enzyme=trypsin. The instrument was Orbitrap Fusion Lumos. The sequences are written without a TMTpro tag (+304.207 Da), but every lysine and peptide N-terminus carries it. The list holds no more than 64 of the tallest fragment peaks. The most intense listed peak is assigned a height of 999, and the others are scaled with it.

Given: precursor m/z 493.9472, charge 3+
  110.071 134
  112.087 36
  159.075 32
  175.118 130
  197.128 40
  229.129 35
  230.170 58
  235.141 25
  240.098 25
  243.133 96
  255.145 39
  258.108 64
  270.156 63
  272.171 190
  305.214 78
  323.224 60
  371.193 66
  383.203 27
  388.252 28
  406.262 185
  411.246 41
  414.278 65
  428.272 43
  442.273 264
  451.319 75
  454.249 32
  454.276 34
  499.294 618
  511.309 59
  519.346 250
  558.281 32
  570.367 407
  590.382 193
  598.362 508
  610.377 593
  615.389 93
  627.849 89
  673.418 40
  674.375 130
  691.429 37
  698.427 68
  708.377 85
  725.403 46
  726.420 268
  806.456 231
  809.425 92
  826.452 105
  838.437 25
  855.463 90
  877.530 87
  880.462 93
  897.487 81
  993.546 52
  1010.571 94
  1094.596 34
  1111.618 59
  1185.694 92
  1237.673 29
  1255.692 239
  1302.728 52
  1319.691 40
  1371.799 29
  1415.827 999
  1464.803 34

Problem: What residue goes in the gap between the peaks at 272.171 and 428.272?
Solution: The residue matching the gap of 156.101 is arginine (R), residue mass 156.101.

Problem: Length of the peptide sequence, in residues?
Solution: The peptide is 10 residues long.

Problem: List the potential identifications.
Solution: TLATDVM[Oxidation]RPR (near certain)

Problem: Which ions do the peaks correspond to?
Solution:
112.087: imm R-NH3
175.118: y_1
255.145: y_2-NH3
272.171: y_2
305.214: intact tag
406.262: b_1
411.246: y_3-NH3
428.272: y_3
511.309: y_4-CH4SO
519.346: b_2
558.281: y_4-NH3
590.382: b_3
610.377: y_5-CH4SO
673.418: b_4-H2O
674.375: y_5
691.429: b_4
725.403: y_6-CH4SO
806.456: b_5
826.452: y_7-CH4SO
897.487: y_8-CH4SO
1010.571: y_9-CH4SO

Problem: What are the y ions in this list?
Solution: y1, y2, y3 and y5.